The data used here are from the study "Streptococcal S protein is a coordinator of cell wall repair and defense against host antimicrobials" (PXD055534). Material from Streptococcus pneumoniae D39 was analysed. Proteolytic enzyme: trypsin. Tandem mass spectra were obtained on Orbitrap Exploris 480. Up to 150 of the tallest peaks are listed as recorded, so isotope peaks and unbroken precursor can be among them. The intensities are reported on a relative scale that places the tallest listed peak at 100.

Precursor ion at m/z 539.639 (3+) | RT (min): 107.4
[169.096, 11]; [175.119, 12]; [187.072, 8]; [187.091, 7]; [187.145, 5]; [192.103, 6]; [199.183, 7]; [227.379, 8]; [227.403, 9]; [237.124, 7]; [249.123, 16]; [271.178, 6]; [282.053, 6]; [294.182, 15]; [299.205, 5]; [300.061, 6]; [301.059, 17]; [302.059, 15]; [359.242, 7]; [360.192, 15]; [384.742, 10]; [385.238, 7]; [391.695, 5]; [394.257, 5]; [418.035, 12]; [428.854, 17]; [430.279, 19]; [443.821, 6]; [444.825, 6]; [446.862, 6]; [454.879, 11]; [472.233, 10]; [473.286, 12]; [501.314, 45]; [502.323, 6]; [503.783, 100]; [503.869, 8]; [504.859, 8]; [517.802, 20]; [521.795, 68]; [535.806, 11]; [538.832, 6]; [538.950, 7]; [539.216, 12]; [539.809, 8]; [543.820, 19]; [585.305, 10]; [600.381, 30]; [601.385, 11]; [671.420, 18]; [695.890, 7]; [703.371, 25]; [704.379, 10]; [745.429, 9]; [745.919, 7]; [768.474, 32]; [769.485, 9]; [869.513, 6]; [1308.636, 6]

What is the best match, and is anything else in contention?
YTLLAGETPAVAAAIR
ID confidence: 0.99

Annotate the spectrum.
y5 (501.314); y8 (768.474); y6 (600.381); y4 (430.279); y7 (671.420); b3-H2O (360.192); y1 (175.119); y6 M+1 (601.385); y8^2 (384.742); y3 (359.242); a2 (237.124); y9 (869.513); y2-NH3 (271.178)

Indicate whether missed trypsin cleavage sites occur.
No, none.

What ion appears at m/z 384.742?
The peak at m/z 384.742 comes from y8^2, that is, the last 8 residues (PAVAAAIR), charge 2+.

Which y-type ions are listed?
y1, y3, y4, y5, y6, y7, y8 and y9.

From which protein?
Glycine--tRNA ligase beta subunit (glyS, Q04JM8), residues 415 to 430.